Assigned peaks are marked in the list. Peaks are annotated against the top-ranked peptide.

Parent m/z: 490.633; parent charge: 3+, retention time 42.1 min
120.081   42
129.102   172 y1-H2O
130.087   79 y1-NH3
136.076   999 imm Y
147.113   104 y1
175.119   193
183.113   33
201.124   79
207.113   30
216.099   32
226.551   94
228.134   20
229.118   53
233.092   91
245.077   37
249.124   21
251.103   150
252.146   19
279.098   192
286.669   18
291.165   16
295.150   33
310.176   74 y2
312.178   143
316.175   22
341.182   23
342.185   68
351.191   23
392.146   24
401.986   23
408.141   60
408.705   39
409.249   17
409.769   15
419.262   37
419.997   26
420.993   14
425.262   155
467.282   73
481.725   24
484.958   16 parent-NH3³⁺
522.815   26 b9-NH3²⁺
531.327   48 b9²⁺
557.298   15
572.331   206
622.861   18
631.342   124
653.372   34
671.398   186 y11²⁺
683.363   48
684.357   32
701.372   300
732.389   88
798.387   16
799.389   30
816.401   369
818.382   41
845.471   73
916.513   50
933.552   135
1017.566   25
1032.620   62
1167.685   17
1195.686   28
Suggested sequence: KPLRLPLQDVYK (prob. 0.85); anything else (prob. 0.15)
Elemental formula: C69H116N18O17 | Calculated monoisotopic mass: 1468.8766 Da | Intensity explained: 32% | Cleavages seen: 4 of 11 | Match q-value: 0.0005 | Measured neutral mass: 1468.877 Da | Termini: one end was not made by the enzyme

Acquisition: Sample: Fomitopsis pinicola. The proteins were cleaved with trypsin. The data come from Orbitrap Exploris 480.